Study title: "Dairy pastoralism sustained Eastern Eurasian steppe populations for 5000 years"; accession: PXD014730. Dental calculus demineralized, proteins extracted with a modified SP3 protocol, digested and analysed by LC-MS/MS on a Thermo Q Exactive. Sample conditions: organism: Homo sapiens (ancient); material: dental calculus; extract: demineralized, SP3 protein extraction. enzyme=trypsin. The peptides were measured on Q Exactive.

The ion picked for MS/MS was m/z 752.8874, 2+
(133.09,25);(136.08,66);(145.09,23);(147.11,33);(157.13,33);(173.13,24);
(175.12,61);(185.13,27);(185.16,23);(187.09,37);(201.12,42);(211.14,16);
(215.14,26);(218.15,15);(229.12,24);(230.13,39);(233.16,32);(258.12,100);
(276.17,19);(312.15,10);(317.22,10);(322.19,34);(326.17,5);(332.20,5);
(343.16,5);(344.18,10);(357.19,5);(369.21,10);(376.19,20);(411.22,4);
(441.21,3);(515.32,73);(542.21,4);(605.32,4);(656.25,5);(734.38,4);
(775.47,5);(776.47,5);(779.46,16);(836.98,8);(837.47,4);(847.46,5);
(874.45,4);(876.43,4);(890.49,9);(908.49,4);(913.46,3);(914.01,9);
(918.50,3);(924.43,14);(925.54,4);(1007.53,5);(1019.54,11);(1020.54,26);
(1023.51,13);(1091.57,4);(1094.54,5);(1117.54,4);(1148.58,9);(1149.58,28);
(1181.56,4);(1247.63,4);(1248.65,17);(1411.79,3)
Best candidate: AWVEEDFIPTVAK
Probability correct: 0.99
Also possible: none
Order not shown by the fragments: A1-W2, F7-I8, P9-T10
Marked peaks:
147.11  y1
218.15  y2
317.22  y3
515.32  y5
775.47  y7
890.49  y8
1019.54  y9
1148.58  y10
258.12  b2
357.19  b3
201.12  y2-NH3
230.13  a2
369.21  internal PTVA
376.19  internal DFI